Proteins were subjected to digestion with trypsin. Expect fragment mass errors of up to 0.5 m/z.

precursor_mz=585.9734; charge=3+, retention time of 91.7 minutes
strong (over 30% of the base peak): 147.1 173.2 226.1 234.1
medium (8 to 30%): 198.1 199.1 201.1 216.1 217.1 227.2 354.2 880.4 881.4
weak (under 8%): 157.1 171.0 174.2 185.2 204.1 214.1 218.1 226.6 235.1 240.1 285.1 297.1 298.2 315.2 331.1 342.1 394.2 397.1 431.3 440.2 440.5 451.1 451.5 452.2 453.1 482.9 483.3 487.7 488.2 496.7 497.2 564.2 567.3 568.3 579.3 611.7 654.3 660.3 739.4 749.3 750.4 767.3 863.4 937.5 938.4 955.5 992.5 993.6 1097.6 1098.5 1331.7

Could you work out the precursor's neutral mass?
1754.898 Da, the result of (m/z minus 1.00728) times 3.

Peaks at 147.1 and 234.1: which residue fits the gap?
The two peaks differ by 87.0; this matches serine (S), residue mass 87.0.

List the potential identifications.
SLPQPQKVNSILGC(+57.02)SQ
Reliability: secure

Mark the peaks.
147.1 [y1], 173.2 [a2], 201.1 [b2], 216.1 [y2-H2O], 217.1 [y2-NH3], 234.1 [y2], 298.2 [b3], 394.2 [y3], 451.1 [y4], 496.7 [b9++], 564.2 [y5], 660.3 [y6-NH3], 992.5 [b9]

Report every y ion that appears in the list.
y1, y2, y3, y4 and y5.